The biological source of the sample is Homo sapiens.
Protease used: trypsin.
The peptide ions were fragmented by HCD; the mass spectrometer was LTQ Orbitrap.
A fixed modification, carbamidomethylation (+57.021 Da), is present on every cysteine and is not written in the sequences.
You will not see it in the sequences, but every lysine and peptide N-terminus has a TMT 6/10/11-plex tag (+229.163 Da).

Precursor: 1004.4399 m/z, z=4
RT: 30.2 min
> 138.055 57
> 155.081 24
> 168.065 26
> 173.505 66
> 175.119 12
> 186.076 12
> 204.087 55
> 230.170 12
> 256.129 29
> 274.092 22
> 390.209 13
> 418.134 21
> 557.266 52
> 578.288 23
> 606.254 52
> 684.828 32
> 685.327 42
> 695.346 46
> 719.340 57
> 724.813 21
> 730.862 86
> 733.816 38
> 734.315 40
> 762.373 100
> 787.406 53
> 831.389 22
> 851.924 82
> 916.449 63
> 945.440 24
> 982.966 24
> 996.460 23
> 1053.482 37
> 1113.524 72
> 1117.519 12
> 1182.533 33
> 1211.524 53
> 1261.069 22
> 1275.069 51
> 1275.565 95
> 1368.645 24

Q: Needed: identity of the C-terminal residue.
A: Arginine, written R.

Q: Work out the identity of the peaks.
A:
| m/z | ion |
|---|---|
| 175.12 | y1 |
| 390.21 | y3 |
| 578.29 | y5 |
| 762.37 | y7 |
| 606.25 | y11²⁺ |
| 733.82 | y14²⁺ |
| 719.34 | b5 |
| 695.35 | b11²⁺ |
| 730.86 | b12²⁺ |
| 787.41 | b13²⁺ |
| 851.92 | b14²⁺ |
| 916.45 | b15²⁺ |
| 996.46 | b16²⁺ |
| 1053.48 | b17²⁺ |
| 1117.52 | b18²⁺ |
| 1275.07 | b21²⁺ |
| 831.39 | y8-H3PO4 |
| 945.44 | y9-H3PO4 |
| 1113.52 | y11-H3PO4 |
| 557.27 | y11-H3PO4²⁺ |
| 1368.65 | y14-H3PO4 |
| 684.83 | y14-H3PO4²⁺ |
| 724.81 | y14-H2O²⁺ |
| 155.08 | internal-PG |
| 256.13 | internal-PGT |
| 230.17 | tag ion |
| 685.33 | y14-H3PO4²⁺ 13C |
| 734.32 | y14²⁺ 13C |
| 1275.57 | b21²⁺ 13C |

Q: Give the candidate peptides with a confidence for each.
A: GSETDGRDQTIALEECNQEGEPGTPANS(ph)PSSTSQR
How sure: very strong